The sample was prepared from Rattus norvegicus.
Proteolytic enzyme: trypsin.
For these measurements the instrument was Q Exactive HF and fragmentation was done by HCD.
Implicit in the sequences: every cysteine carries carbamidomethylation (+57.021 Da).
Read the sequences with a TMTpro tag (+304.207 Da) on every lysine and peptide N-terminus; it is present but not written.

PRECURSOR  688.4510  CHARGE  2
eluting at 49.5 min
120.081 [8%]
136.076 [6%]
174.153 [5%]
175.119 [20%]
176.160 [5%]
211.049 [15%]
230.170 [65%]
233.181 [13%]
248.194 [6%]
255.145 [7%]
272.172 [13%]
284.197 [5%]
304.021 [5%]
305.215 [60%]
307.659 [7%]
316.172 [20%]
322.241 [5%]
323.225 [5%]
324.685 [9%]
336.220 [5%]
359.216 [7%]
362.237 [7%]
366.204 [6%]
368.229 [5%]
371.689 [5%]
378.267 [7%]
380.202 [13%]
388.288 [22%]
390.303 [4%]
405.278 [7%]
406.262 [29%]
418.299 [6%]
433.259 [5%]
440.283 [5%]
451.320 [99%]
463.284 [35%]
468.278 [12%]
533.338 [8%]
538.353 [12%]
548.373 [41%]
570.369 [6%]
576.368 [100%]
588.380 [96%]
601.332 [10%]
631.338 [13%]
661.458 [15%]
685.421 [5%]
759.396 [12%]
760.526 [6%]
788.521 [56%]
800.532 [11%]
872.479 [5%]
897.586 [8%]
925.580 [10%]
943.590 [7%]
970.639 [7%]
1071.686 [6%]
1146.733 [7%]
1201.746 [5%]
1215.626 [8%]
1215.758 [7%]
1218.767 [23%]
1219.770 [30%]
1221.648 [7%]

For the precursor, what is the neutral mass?
With 1.00728 as the proton mass, (m/z − 1.00728) × 2 = 1374.887 Da.

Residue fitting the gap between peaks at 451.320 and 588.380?
The distance between the peaks is 137.060, which fits the residue mass of histidine (H), 137.059.

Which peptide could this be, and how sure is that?
1) TGLIVHK: highly likely, 95%

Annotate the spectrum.
y1	451.32
y2	588.38
y4	800.53
y6	970.64
b1	406.26
b2	463.28
b3	576.37
b5	788.52
b6	925.58
y2-H2O	570.37
a1	378.27
a3	548.37
a5	760.53
a6	897.59
int(GLI)	284.20
whole tag	305.22

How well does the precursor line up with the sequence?
The calculated m/z is 688.4495, so the error is +2.2 ppm.

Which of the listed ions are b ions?
b1, b2, b3, b5 and b6.